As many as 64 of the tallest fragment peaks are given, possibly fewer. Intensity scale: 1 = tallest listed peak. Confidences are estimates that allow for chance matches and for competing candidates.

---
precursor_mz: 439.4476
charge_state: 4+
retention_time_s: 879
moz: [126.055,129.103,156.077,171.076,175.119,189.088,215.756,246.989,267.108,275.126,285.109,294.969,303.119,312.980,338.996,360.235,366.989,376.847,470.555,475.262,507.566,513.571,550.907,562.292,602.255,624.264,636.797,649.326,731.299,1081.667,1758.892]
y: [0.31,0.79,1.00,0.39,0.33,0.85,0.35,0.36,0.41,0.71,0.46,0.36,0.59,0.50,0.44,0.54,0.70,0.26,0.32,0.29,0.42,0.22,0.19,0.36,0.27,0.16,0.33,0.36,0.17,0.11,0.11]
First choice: SEEHNDKEHSSDKGR
Match confidence: 0.99
Elemental formula: C68H107N25O30
Intensity explained: 28%
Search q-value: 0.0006
Species: Mus musculus
Order not fixed by the main ion series: S1-E2, N5-H9, K13-G14
What each peak is: {"y1": 175.119, "a2": 189.088, "y3": 360.235, "y12 3+": 470.555, "y4": 475.262, "y13 3+": 513.571, "y5": 562.292, "y11 2+": 636.797, "y6": 649.326}

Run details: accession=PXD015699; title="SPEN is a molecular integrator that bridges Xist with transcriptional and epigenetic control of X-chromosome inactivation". Species of origin: Mus musculus. Experimental condition: material: nuclear extract; extract: GFP-trap immunoprecipitate. Cleaved with trypsin. The spectra come from Q Exactive HF-X, and fragmentation was by HCD.